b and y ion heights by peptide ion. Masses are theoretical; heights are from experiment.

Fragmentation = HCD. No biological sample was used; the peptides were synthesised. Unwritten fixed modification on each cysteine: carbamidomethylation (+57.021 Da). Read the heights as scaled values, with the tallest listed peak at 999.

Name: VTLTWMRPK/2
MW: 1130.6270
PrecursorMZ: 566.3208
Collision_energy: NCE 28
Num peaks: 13
147.113 685 y1
201.123 482 b2
244.166 299 y2
400.267 149 y3
409.721 149 y6 2+
415.255 112 b4
466.263 476 y7 2+
516.787 398 y8 2+
531.307 367 y4
717.386 660 y5
818.434 999 y6
931.518 627 y7
1032.566 212 y8

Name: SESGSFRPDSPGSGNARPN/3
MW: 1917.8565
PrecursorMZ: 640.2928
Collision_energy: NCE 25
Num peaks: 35
133.061 11 y1
217.082 307 b2
230.114 19 y2
304.114 44 b3
314.662 6 y6 2+
358.178 16 y7 2+
361.135 8 b4
386.215 10 y3
435.215 175 y9 2+
448.167 8 b5
457.252 27 y4
478.731 13 y10 2+
525.728 16 b10 2+
571.295 22 y5
584.771 34 y12 2+
602.765 21 b12 2+
628.316 97 y6
646.281 19 b13 2+
662.821 43 y13 2+
674.792 7 b14 2+
715.348 29 y7
731.813 7 b15 2+
736.355 83 y14 2+
751.337 18 b7
772.370 54 y8
779.871 92 y15 2+
808.382 193 y16 2+
845.382 14 b17 2+
851.898 999 y17 2+
869.422 25 y9
916.420 12 y18 2+
956.454 27 y10
963.417 13 b9
1050.449 62 b10
1168.534 7 y12

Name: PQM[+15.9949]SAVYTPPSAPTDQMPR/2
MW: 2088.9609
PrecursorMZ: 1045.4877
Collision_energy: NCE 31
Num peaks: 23
175.119 12 y1
226.119 146 b2
272.172 40 y2
373.154 188 b3
403.212 15 y3
460.186 73 b4
531.223 111 b5
531.271 90 y4
550.264 11 y10 2+
598.790 57 y11 2+
630.292 183 b6
793.355 80 b7
844.398 123 y7
894.403 72 b8
915.435 41 y8
1002.467 43 y9
1099.520 104 y10
1196.573 999 y11
1297.620 280 y12
1460.684 323 y13
1559.752 124 y14
1630.789 34 y15
1717.821 40 y16

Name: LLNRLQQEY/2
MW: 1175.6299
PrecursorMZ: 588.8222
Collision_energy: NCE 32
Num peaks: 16
182.081 670 y1
227.175 263 b2
311.124 46 y2
341.218 25 b3
369.735 102 b6 2+
433.764 108 b7 2+
439.182 42 y3
497.319 405 b4
567.241 10 y4
610.404 301 b5
738.462 999 b6
836.426 77 y6
866.521 667 b7
950.469 876 y7
995.563 405 b8
1063.553 258 y8